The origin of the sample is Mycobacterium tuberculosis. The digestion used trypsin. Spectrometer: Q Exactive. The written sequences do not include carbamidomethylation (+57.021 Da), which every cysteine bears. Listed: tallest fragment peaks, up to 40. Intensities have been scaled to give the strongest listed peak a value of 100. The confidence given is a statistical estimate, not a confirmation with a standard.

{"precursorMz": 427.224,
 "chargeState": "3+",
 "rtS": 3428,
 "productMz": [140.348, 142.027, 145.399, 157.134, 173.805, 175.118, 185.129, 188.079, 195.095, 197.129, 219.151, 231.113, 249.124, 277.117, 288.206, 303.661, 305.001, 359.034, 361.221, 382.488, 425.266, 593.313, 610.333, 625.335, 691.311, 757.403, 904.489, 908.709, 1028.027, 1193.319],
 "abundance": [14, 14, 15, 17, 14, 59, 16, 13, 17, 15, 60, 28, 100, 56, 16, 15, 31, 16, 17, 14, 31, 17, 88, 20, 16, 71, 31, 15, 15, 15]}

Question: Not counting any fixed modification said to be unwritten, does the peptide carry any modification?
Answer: None.

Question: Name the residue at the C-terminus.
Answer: Arginine, symbol R.

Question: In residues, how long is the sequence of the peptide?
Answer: Residue count: 10.

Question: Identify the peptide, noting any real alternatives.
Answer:
#1 VFEFFGQHLR | 99%

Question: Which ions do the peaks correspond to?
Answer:
y1+	175.12
a2+	219.15
int(FE-CO)	249.12
int(FE)	277.12
y2+	288.21
y3+	425.27
y5-NH3+	593.31
y5+	610.33
y6+	757.40
y7+	904.49

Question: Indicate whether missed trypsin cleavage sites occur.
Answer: Zero missed sites.

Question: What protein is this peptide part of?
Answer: Carboxymethylenebutenolidase (clcD, A0A2I7W8B8), residues 221 to 230; number of other genes with the same peptide: 3.

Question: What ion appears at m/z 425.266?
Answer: That peak, m/z 425.266, is y3+: the last 3 residues (HLR), charge 1+.